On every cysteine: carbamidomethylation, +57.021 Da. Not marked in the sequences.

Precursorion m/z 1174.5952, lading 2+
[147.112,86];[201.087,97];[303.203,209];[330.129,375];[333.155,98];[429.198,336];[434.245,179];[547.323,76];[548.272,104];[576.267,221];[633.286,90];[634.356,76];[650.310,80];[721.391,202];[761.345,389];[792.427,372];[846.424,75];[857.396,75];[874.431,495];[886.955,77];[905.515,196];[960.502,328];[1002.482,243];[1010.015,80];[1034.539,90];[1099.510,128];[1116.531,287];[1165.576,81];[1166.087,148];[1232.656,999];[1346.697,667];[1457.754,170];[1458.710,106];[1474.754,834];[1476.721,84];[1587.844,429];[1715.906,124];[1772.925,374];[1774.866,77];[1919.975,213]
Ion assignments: 147.112 = y1 +K | 303.203 = y3 +GV | 434.245 = y4 +M | 547.323 = y5 +I | 634.356 = y6 +S | 721.391 = y7 +S | 792.427 = y8 +A | 905.515 = y9 +I | 1034.539 = y10 +E | 1232.656 = y12 +PT | 1346.697 = y13 +N | 1474.754 = y14 +Q | 1587.844 = y15 +I | 1715.906 = y16 +Q | 1772.925 = y17 +G | 886.955 = y17++ | 1919.975 = y18 +F | 960.502 = y18++ | 1010.015 = y19++ +V | 201.087 = b2 +AE | 330.129 = b3 +E | 429.198 = b4 +V | 576.267 = b5 +F | 633.286 = b6 +G | 761.345 = b7 +Q | 874.431 = b8 +I | 1002.482 = b9 +Q | 1116.531 = b10 +N | 857.396 = b8-NH3 | 1099.510 = b10-NH3 | 548.272 = a5 | 1165.576 = parent-H2O++ | 1166.087 = parent-NH3++ | 333.155 = internal-FGQ
Peptide: AEEVFGQIQNPTEIASSIMGVK
Match probability: 99%
Alternative assignments: none found
Molecular formula: C102H166N26O35S
Theoretical neutral mass: 2347.1730 Da
Error: +1.2 ppm
Backbone bonds with an ion: 18 of 21
Protein: U2 small nuclear ribonucleoprotein A' (lea1, Q9USX8)
Organism: Schizosaccharomyces pombe
Order taken from the database: A1-E2, P11-T12, G20-V21

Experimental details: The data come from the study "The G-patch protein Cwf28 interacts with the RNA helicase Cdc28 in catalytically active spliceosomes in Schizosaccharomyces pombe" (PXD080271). The sample analysed here came from Schizosaccharomyces pombe. Experimental condition: strain: h- cwf28-TAP::KanMX4; genotype: Cwf28 C-terminally TAP-tagged; material: tandem affinity purification eluate from cells; treatment: bait: Cwf28-TAP; medium: YE + 5S, 32 °C; extract: tandem affinity purification, tryptic digest. Protease used: trypsin. Mass spectrometer LTQ Orbitrap Elite, fragmentation HCD.